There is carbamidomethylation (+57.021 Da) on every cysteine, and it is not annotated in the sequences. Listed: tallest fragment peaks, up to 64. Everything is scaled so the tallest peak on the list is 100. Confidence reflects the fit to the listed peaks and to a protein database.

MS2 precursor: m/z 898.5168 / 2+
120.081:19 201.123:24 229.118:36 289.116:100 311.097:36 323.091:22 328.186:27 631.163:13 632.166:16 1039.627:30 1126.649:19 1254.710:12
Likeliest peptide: DIVLTQSPVLAVSLGQR
Confidence in the match: fairly confident, 90%
Modified residues: none
Elemental formula: C79H138N22O25
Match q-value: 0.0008
Protein match: Ig-like domain-containing protein (ENSRNOG00000070134, A0A8I6GA77)
Protein positions: 1-17
Organism: Rattus norvegicus
Precursor neutral mass: 1795.019 Da
Assignments: 229.118 = b2, 1039.627 = y10, 328.186 = b3, 201.123 = a2, 1126.649 = y11, 1254.710 = y12

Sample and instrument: The sample derives from Rattus norvegicus. Recorded for this sample: method: nanoLC-MS/MS, data-dependent acquisition, label-free. Enzyme: trypsin.